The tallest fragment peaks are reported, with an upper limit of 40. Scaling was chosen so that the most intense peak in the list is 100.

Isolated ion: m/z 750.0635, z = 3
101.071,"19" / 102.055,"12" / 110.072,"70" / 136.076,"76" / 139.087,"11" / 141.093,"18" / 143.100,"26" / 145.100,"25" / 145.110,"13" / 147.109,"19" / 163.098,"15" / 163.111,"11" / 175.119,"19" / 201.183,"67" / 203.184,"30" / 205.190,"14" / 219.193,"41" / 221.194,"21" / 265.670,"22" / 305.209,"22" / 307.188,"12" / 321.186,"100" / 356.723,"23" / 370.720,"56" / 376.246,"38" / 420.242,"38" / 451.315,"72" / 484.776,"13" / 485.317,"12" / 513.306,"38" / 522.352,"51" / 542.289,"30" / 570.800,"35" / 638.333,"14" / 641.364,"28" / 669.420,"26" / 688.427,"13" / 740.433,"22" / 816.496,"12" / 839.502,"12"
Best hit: [iTRAQ8plex]-AHQVVEDGYEFFAK[iTRAQ8plex]
Confidence: 0.99
Monoisotopic mass: 2247.1785 Da | Share of listed intensity explained: 61% | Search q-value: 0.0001 | Observed mass: 2247.169 Da | Residues whose order the peaks leave open: Y9-E10
Matched peaks: 101.071 imm Q, 102.055 imm E, 110.072 imm H, 136.076 imm Y, 305.209 tag ion, 321.186 b3++, 370.720 b4++, 376.246 b1+, 451.315 y1+, 484.776 b6++, 513.306 b2+, 522.352 y2+, 542.289 b7++, 570.800 b8++, 641.364 b3+, 669.420 y3+, 740.433 b4+, 816.496 y4+, 839.502 b5+

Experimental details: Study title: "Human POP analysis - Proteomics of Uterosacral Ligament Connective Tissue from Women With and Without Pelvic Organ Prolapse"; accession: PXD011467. The sample material stems from Homo sapiens. Enzymatic digestion was performed using trypsin. Instrument = Q Exactive.